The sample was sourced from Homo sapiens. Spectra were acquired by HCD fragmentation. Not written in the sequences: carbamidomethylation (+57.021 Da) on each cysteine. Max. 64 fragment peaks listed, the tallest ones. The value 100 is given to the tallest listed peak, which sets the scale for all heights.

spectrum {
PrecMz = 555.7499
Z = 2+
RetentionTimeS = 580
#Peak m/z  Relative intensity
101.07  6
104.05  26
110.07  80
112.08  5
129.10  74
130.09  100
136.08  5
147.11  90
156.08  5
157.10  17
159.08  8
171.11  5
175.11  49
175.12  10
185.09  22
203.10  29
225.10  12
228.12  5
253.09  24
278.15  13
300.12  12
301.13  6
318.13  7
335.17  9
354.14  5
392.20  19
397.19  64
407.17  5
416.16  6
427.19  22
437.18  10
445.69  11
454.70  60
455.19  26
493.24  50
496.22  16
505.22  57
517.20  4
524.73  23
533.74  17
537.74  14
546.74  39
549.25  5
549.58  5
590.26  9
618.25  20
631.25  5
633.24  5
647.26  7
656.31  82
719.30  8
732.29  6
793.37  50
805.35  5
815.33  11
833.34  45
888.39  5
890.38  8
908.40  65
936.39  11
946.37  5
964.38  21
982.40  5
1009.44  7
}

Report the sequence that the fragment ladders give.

The precursor sits at m/z 555.7499 with charge 2+, so the neutral mass is 1109.485 Da.

y series (read from the C-terminus; start 19.018, water plus a proton):
y1 147.11: +128.09 = K
y2 278.15: +131.04 = M
y3 335.17: +57.02 = G
y4 392.20: +57.03 = G
y5 493.24: +101.04 = T
y6 656.31: +163.07 = Y
y7 793.37: +137.06 = H
y8 908.40: +115.03 = D
y9 1009.44: +101.04 = T
Taking the last y ion from MH+ leaves 101.05 = T

Beginning at a proton (1.007), read the b ions from the N-terminus:
b2 203.10: +202.09 = tentatively A + M, or T + T, order unknown
b3 318.13: +115.03 = D
b4 455.19: +137.06 = H
b5 618.25: +163.06 = Y
b6 719.30: +101.05 = T
b ion 833.34: +114.04 = maybe N, or G + G
b ion 964.38: +131.04 = M
Delta (MH+ - H2O - last b): 128.10 = K

Match = TTDHYTGGMK, mass (calc.) = 1109.481 Da.

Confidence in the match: very strong
Assigned peaks:
| m/z | ion |
|---|---|
| 104.05 | Imm-M |
| 110.07 | Imm-H |
| 129.10 | y1-H2O |
| 130.09 | y1-NH3 |
| 136.08 | Imm-Y |
| 147.11 | y1 |
| 159.08 | internal TG |
| 175.11 | a2 |
| 185.09 | b2-H2O |
| 203.10 | b2 |
| 225.10 | internal DH-CO |
| 253.09 | internal DH |
| 278.15 | y2 |
| 300.12 | b3-H2O |
| 301.13 | internal HY |
| 318.13 | b3 |
| 335.17 | y3 |
| 354.14 | internal TDH |
| 392.20 | y4 |
| 397.19 | y7++ |
| 416.16 | internal DHY |
| 427.19 | a4 |
| 437.18 | b4-H2O |
| 445.69 | y8-H2O++ |
| 454.70 | y8++ |
| 455.19 | b4 |
| 493.24 | y5 |
| 496.22 | y9-H2O++ |
| 505.22 | y9++ |
| 517.20 | internal TDHY |
| 546.74 | p-H2O++ |
| 590.26 | a5 |
| 618.25 | b5 |
| 656.31 | y6 |
| 719.30 | b6 |
| 793.37 | y7 |
| 805.35 | a8 |
| 815.33 | b8-H2O |
| 833.34 | b8 |
| 890.38 | y8-H2O |
| 908.40 | y8 |
| 936.39 | a9 |
| 946.37 | b9-H2O |
| 964.38 | b9 |
| 1009.44 | y9 |